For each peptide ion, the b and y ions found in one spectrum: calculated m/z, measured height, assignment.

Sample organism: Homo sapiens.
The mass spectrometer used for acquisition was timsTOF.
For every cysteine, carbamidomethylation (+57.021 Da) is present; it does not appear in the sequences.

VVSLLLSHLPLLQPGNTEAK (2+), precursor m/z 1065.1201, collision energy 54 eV
286.18	57 = b3
399.26	51 = b4
448.24	39 = y4
512.34	47 = b5
625.43	54 = b6
712.46	33 = b7
716.36	100 = y7
844.42	50 = y8
849.52	44 = b8
957.50	45 = y9
962.60	74 = b9
1070.58	36 = y10
1167.64	57 = y11
1280.72	57 = y12
1413.88	37 = b13
1417.78	33 = y13

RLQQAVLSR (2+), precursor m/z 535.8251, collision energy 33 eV
262.15	39 = y2
270.19	52 = b2
474.30	5 = y4
526.31	50 = b4
545.34	31 = y5
597.35	50 = b5
673.40	22 = y6
696.42	51 = b6
801.46	75 = y7
809.50	100 = b7
896.53	67 = b8
914.54	25 = y8

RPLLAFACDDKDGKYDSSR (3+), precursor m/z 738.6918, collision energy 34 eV
349.18	49 = y3
406.70	61 = y7^2
528.26	100 = y9^2
551.37	22 = b5
627.27	40 = y5
644.33	67 = b11^2
698.43	49 = b6
701.84	60 = b12^2
812.39	36 = y7
927.42	40 = y8
1029.48	57 = y18^2
1044.53	6 = b9
1159.56	23 = b10

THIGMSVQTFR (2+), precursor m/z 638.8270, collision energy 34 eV
239.11	20 = b2
352.20	18 = b3
409.22	21 = b4
423.24	34 = y3
540.26	27 = b5
551.29	20 = y4
627.29	9 = b6
650.36	20 = y5
726.36	16 = b7
737.39	21 = y6
854.42	19 = b8
868.43	36 = y7
925.46	100 = y8
1038.54	37 = y9

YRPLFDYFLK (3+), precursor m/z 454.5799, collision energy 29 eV
320.17	54 = b2
407.27	42 = y3
530.31	100 = b4
570.33	26 = y4
677.38	75 = b5
685.36	43 = y5
792.40	42 = b6
832.42	40 = y6
955.47	33 = b7

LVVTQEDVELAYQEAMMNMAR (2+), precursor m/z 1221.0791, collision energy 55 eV
246.16	94 = y2
312.23	100 = b3
377.20	54 = y3
413.28	43 = b4
491.24	92 = y4
622.28	36 = y5
753.32	64 = y6
785.40	51 = b7
824.36	9 = y7
953.40	67 = y8
1013.51	22 = b9
1081.46	22 = y9
1126.60	33 = b10
1244.52	22 = y10
1315.56	48 = y11
1557.69	33 = y13

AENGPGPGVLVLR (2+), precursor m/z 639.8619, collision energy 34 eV
387.27	92 = y3
500.36	55 = y4
599.42	55 = y5
656.45	33 = y6
753.50	100 = y7
810.52	64 = y8
907.57	40 = y9
964.59	34 = y10

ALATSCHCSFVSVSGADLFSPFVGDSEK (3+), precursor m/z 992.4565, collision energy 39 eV
535.24	14 = y5
634.30	16 = y6
871.42	100 = y17^2
878.43	55 = y8
932.42	67 = b18^2
965.46	71 = y9
1112.53	20 = y10
1135.47	47 = b10
1171.53	22 = b22^2
1340.64	20 = y12

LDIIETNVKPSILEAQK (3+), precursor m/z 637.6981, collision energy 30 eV
229.12	36 = b2
342.20	18 = b3
346.21	39 = y3
443.26	58 = y8^2
475.25	75 = y4
507.30	73 = y9^2
556.84	75 = y10^2
562.32	39 = b10^2
584.33	45 = b5
588.34	46 = y5
613.86	39 = y11^2
664.38	59 = y12^2
701.42	60 = y6
728.90	100 = y13^2
785.45	99 = y14^2
799.42	26 = b7
841.99	46 = y15^2
885.50	38 = y8
898.49	47 = b8
899.50	25 = y16^2
1013.60	13 = y9
1112.67	23 = y10
1226.71	34 = y11

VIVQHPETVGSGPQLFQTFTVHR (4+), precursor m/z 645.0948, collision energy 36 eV
411.25	59 = y3
512.29	86 = y4
518.27	100 = y8^2
577.35	86 = b5
659.36	46 = y5
760.41	26 = y6
888.47	48 = y7
904.49	61 = b8
1003.56	8 = b9
1035.54	46 = y8
1148.62	50 = y9

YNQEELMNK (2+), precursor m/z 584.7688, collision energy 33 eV
278.11	90 = b2
392.20	86 = y3
406.17	70 = b3
505.28	70 = y4
634.32	70 = y5
664.26	59 = b5
763.37	81 = y6
891.42	36 = y7
1005.47	100 = y8

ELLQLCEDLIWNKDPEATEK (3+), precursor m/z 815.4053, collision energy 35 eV
243.13	62 = b2
448.24	68 = y4
484.28	78 = b4
597.36	16 = b5
609.29	16 = y10^2
665.84	77 = y11^2
674.34	51 = y6
722.38	69 = y12^2
789.36	88 = y7
844.41	52 = y14^2
917.46	41 = y8
924.43	39 = y15^2
980.97	62 = y16^2
1031.50	9 = y9
1045.00	100 = y17^2
1085.03	49 = b18^2
1101.54	61 = y18^2
1217.58	51 = y10
1443.75	9 = y12

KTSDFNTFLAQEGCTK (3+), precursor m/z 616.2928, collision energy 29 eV
347.16	33 = b6^2
397.69	54 = b7^2
453.72	42 = y8^2
465.21	44 = y4
527.76	51 = b9^2
594.26	65 = y5
693.32	33 = b6
720.34	38 = b13^2
722.31	65 = y6
793.35	62 = y7
794.37	60 = b7
906.43	100 = y8
941.44	82 = b8
1053.50	24 = y9
1054.52	38 = b9
1125.56	69 = b10
1154.55	33 = y10

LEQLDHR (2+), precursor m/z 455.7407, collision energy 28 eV
175.12	39 = y1
312.18	100 = y2
371.19	28 = b3
427.20	27 = y3
540.29	43 = y4
599.30	40 = b5
668.35	74 = y5
797.39	39 = y6